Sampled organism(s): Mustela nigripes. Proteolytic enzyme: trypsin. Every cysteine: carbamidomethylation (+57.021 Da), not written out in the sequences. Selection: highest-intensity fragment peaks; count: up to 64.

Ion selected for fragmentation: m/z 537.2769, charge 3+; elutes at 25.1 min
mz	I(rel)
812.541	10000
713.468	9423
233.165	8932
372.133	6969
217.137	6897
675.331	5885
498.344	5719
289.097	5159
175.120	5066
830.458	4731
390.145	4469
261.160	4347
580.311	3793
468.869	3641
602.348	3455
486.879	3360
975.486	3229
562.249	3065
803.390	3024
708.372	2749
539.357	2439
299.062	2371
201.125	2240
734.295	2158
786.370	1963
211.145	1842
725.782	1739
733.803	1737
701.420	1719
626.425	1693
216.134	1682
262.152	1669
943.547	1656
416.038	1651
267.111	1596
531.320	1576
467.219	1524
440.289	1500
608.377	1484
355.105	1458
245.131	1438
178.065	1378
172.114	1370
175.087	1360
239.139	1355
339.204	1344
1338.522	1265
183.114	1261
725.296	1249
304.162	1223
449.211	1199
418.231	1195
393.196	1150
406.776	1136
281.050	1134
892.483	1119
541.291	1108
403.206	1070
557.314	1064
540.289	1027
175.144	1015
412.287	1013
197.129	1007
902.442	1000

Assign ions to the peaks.
175.120 = y1 | 267.111 = b2 | 304.162 = y2 | 393.196 = y6-H2O++ | 449.211 = b4-H2O | 467.219 = b4 | 562.249 = y4 | 580.311 = b5 | 675.331 = y5 | 708.372 = b6 | 786.370 = y6-NH3 | 803.390 = y6

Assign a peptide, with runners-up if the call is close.
1. EHSLLQVQLEEER (prob. 0.99)